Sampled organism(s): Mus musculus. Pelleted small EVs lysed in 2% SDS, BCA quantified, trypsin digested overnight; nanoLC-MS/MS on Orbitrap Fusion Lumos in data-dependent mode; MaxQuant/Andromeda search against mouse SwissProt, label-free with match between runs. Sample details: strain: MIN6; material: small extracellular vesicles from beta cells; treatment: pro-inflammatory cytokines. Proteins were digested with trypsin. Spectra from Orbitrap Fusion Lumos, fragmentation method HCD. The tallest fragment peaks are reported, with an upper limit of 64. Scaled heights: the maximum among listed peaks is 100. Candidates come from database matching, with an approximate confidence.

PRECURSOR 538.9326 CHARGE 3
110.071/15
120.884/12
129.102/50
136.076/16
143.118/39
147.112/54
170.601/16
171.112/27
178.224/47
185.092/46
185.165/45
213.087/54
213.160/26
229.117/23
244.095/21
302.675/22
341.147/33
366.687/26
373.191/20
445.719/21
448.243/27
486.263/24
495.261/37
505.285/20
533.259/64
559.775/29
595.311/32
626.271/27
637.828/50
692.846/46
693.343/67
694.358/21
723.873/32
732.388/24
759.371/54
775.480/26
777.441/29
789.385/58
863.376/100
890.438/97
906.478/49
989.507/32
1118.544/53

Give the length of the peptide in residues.
It has 15 residues.

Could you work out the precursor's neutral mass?
With 1.00728 as the proton mass, (m/z − 1.00728) × 3 = 1613.776 Da.

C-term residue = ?
Lysine, written K.

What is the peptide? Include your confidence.
PDQGVEVTGHFETAK
Certainty: 99%

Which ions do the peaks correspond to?
147.112 -> y1, 448.243 -> y4, 595.311 -> y5, 366.687 -> y6++, 789.385 -> y7, 890.438 -> y8, 445.719 -> y8++, 989.507 -> y9, 495.261 -> y9++, 1118.544 -> y10, 559.775 -> y10++, 637.828 -> y12++, 759.371 -> y14++, 213.087 -> b2, 341.147 -> b3, 626.271 -> b6, 129.102 -> y1-H2O, 692.846 -> y13-H2O++, 693.343 -> y13-NH3++, 185.092 -> a2, 533.259 -> parent-NH3+++, 229.117 -> VE internal, 244.095 -> DQ internal, 110.071 -> imm H